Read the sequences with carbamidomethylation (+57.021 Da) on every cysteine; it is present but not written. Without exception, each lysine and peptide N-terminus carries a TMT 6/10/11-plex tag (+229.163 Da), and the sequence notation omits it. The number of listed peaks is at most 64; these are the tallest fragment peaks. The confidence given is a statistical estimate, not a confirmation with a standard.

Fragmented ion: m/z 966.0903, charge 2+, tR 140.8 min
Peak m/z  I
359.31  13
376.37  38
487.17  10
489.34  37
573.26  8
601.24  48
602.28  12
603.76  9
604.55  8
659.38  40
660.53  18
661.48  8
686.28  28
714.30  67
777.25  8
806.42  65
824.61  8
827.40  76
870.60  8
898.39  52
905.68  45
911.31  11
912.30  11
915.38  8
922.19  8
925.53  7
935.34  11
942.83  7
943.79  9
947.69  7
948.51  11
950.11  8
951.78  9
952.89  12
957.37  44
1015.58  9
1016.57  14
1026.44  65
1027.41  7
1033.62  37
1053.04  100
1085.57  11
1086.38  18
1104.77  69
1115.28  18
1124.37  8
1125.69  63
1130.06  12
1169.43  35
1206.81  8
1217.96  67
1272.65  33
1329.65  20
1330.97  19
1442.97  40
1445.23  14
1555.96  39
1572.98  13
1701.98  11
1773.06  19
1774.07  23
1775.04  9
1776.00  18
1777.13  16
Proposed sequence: EQNILAQVFGILK (confidence 99%)
Modifications: only the fixed ones | Elemental formula: C84[13C]8H153N19[15N]2O23 | Mass error: +0.2 ppm | Share of listed intensity explained: 69% | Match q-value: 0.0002 | Species: Mus musculus | Observed mass: 1930.166 Da | Order not shown by the fragments: none
Marked peaks: 359.31 [b1] | 376.37 [y1] | 487.17 [b2] | 489.34 [y2] | 573.26 [a3] | 601.24 [b3] | 659.38 [y4] | 660.53 [y4 13C] | 686.28 [a4] | 714.30 [b4] | 806.42 [y5] | 827.40 [b5] | 870.60 [a6] | 898.39 [b6] | 905.68 [y6] | 957.37 [parent-H2O(2+)] | 1015.58 [y7-H2O] | 1016.57 [y7-NH3] | 1026.44 [b7] | 1027.41 [b7 13C] | 1033.62 [y7] | 1104.77 [y8] | 1125.69 [b8] | 1217.96 [y9] | 1272.65 [b9] | 1329.65 [b10] | 1330.97 [y10] | 1442.97 [b11] | 1555.96 [b12] | 1572.98 [y12]

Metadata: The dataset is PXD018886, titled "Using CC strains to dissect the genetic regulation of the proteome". The biological source of the sample is Mus musculus. The sample: material: liver; strain: Collaborative Cross inbred strains (mixed); mixed: 10 Collaborative Cross mice of both sexes plus pooled reference channel. Enzyme: trypsin. Mass spectrometer Orbitrap Fusion Lumos, fragmentation CID. MS2 resolution: low (0.5 m/z tolerance).